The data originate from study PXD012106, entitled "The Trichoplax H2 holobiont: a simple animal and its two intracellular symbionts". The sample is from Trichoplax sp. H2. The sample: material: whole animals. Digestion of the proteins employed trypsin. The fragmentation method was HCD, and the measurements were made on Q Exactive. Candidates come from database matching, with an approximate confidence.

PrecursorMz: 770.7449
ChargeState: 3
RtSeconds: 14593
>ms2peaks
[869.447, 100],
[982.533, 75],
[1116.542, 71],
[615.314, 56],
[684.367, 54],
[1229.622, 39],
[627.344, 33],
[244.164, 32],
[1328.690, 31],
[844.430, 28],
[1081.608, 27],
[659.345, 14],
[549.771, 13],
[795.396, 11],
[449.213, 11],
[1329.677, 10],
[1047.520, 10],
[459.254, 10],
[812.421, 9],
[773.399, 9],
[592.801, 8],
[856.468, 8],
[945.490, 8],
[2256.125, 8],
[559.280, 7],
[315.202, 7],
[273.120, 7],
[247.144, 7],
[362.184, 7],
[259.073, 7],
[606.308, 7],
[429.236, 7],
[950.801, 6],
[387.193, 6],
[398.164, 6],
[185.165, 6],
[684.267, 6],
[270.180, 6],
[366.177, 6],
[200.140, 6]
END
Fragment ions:
244.164	y2
315.202	y3
459.254	y5
627.344	y7
684.367	y8
812.421	y9
869.447	y10
982.533	y11
1081.608	y12
362.184	b3
449.213	b4
659.345	b6
773.399	b7
844.430	b8
945.490	b9
1116.542	b11
1229.622	b12
615.314	b12^2
1328.690	b13
795.396	y9-NH3
549.771	b11-H2O^2
606.308	b12-H2O^2
270.180	internal VIG
273.120	internal TGN
Match: [-17.0265]-QLHSPINATGNIVIGQGPAGSAPK (0.99)
PTMs: cyclisation to pyroglutamate on the N-terminus | Molecular formula: C101H164N30O32 | Monoisotopic mass: 2309.2128 Da | Intensity explained: 85% | Protein match: D-3-phosphoglycerate dehydrogenase (TRIADDRAFT_37449, B3RTC6) | Protein positions: 447-470 | Precursor neutral mass: 2309.213 Da | Stretches of unproven order: Q1-H3, P5-I6, G10-N11, P18-A19, G20-S21, P23-K24